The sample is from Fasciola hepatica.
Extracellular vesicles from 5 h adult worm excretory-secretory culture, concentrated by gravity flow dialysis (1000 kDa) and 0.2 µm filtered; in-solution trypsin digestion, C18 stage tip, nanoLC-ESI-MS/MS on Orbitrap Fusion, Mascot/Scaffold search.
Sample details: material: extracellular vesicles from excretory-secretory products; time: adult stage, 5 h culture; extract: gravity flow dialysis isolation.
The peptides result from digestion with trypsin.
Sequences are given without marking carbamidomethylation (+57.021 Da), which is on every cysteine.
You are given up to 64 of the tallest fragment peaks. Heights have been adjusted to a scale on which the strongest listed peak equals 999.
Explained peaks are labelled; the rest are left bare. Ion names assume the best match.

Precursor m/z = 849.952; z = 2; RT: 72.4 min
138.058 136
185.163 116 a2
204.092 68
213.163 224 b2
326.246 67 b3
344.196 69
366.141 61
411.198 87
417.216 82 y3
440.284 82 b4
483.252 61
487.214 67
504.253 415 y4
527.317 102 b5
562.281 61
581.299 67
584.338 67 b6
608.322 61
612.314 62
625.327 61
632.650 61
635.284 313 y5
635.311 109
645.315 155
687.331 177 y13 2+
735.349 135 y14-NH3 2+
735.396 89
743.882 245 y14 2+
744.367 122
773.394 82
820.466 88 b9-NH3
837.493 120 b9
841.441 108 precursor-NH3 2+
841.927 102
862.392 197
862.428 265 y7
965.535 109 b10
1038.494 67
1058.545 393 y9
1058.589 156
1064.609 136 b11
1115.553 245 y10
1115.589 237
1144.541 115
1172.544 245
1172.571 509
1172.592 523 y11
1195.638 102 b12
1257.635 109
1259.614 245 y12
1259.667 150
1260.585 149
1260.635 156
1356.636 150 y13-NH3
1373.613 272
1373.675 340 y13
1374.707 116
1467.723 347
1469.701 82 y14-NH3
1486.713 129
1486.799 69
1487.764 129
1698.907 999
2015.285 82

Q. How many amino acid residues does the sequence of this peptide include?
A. 16 amino acid residues.

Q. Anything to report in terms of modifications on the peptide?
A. No, none.

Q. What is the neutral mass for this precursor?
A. 1697.889 Da; that is (m/z − 1.00728) times 2.

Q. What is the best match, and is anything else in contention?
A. IVLNSGGPVQVMSQNR
Posterior probability: 0.99